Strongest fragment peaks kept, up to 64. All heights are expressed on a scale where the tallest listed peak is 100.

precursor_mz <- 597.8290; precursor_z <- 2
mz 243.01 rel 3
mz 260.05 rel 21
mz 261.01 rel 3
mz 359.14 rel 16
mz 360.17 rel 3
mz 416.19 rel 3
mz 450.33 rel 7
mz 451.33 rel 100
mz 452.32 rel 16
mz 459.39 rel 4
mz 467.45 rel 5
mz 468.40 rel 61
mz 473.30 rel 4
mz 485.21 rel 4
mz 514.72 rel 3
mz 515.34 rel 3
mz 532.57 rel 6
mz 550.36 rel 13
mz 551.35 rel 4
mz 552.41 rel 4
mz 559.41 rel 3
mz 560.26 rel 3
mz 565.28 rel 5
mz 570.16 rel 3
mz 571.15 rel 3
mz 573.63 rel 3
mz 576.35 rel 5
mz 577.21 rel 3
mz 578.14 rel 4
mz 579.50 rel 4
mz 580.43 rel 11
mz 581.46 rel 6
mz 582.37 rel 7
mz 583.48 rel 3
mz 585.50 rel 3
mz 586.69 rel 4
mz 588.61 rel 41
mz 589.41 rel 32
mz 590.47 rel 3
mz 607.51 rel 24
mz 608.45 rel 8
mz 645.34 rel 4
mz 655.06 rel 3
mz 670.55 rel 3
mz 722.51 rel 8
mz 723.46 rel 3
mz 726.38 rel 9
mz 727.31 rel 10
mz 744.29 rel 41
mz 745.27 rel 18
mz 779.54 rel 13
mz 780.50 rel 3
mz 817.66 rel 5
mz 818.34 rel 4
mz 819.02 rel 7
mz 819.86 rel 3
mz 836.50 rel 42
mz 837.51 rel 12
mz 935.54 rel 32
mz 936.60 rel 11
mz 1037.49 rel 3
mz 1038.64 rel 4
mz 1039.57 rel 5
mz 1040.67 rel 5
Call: MQVGGDGVK[+304.2071]
Chance of being right: 99%
Could also be: none in contention
Modifications: a TMTpro tag on K9; Chemical formula: C44[13C]7H88N12[15N]2O16S; Theoretical neutral mass: 1193.6399 Da; Mass error: +3.0 ppm; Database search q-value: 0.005; Source protein: Neuroblast differentiation-associated protein AHNAK (AHNAK, Q09666); Protein positions: 5338-5346; Order not shown by the fragments: M1-Q2
Assigned peaks: 243.01 = b2-NH3, 260.05 = b2, 359.14 = b3, 360.17 = b3 M+1, 416.19 = b4, 451.33 = y1, 452.32 = y1 M+1, 468.40 = y7²⁺, 473.30 = b5, 550.36 = y2, 551.35 = y2 M+1, 570.16 = b6-H2O, 588.61 = precursor-H2O²⁺, 607.51 = y3, 608.45 = y3 M+1, 645.34 = b7, 722.51 = y4, 723.46 = y4 M+1, 726.38 = b8-H2O, 727.31 = b8-NH3, 744.29 = b8, 745.27 = b8 M+1, 779.54 = y5, 780.50 = y5 M+1, 836.50 = y6, 837.51 = y6 M+1, 935.54 = y7, 936.60 = y7 M+1

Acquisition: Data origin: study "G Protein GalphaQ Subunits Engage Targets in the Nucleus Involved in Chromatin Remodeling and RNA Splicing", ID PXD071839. Sample origin: Homo sapiens. Conditions of this sample: strain: HEK293A; material: cells; extract: streptavidin pulldown of biotinylated proteins; multiplexed conditions: Galphaq(Q209L)-TurboID, Galphaq(wild type)-TurboID, TurboID-CaaX control. Enzyme: trypsin. Data were collected with CID fragmentation on Orbitrap Fusion. Fragment tolerance: 0.5 m/z.